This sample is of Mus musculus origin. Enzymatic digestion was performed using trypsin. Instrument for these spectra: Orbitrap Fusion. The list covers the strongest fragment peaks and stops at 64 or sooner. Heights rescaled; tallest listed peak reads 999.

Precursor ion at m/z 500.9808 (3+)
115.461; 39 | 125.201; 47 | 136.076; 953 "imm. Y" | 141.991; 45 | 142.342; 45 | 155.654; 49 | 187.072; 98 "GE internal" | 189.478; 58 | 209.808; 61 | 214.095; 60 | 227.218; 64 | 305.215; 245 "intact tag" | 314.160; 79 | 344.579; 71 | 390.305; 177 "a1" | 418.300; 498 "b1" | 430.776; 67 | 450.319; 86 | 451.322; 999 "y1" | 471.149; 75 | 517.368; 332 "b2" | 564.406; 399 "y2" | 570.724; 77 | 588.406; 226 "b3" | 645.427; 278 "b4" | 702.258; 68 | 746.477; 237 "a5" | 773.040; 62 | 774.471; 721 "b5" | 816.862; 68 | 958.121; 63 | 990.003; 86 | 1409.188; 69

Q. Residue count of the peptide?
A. 8 residues in total.

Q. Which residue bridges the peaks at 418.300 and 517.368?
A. It works out to 99.068, which fits valine (V) (residue mass 99.068).

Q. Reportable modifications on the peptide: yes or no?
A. Yes. What should be reported: a TMTpro tag on the N-terminus and a TMTpro tag on K8.

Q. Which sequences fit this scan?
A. [+304.2071]-LVAGEYLK[+304.2071] (99%)